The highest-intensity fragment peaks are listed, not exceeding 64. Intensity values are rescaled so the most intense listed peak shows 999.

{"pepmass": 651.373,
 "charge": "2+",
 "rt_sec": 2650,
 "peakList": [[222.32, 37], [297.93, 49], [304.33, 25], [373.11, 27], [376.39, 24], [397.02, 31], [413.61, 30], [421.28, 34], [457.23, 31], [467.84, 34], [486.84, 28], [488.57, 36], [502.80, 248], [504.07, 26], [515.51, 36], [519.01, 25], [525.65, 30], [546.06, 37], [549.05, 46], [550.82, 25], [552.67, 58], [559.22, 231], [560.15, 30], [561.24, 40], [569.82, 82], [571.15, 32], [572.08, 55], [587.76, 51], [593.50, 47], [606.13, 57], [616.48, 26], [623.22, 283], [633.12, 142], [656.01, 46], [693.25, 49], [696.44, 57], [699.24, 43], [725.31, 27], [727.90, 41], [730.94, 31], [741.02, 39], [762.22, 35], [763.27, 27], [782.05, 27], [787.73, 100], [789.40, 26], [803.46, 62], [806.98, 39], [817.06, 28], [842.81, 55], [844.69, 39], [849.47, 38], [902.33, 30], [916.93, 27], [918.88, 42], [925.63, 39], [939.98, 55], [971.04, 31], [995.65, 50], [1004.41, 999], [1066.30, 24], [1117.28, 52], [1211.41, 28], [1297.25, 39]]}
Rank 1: LAIPEEELLFK
Match confidence: fairly high, 85%
Close rivals: anything else, very low, 15%
Modified residues: none | Molecular formula: C62H100N12O18 | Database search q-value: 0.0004 | Protein: 6-phospho-beta-glucosidase (C8U37_12033, A0A2T5ID90) | Location: 187-197 | Neutral mass: 1300.731 Da | Residues whose order the peaks leave open: L1-A2, P4-E7, L8-K11
Fragment assignments:
1004.41	y8+
502.80	y8++
1117.28	y9+
559.22	y9++
297.93	b3+
782.05	b7+

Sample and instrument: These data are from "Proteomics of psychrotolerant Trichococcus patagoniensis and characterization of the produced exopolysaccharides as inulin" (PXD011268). The sample under study is from Trichococcus patagoniensis. Sample details: strain: DSM 18806T; material: cells; treatment: growth at 30 °C; extract: French press lysate, in-gel tryptic digest; fraction: gel slice b. Enzyme used for proteolysis: trypsin. Recorded with CID fragmentation (instrument: LTQ Orbitrap). MS2 resolution: low (0.5 m/z tolerance).